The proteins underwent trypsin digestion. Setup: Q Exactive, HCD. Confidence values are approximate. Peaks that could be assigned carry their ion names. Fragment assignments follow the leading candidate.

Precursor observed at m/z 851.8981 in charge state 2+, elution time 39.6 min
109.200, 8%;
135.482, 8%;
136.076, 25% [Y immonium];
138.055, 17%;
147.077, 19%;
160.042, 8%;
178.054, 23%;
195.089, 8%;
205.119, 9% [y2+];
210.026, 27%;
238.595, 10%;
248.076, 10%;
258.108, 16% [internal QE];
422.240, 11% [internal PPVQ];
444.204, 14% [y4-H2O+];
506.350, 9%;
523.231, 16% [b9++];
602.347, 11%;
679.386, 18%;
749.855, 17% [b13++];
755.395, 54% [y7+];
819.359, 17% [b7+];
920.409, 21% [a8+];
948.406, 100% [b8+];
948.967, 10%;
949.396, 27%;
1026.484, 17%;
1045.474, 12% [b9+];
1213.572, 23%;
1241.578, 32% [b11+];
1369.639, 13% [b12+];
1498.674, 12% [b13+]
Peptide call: SERPEGYEPPVQESV
Assignment confidence: probable, 90%
Formula: C73H111N19O28; Calculated mass: 1701.7846 Da; Error: -1.7 ppm; Share of listed intensity explained: 59%; Bond coverage: 6 of 14; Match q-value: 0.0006; Residues whose order the peaks leave open: S1-Y7, P10-V11, S14-V15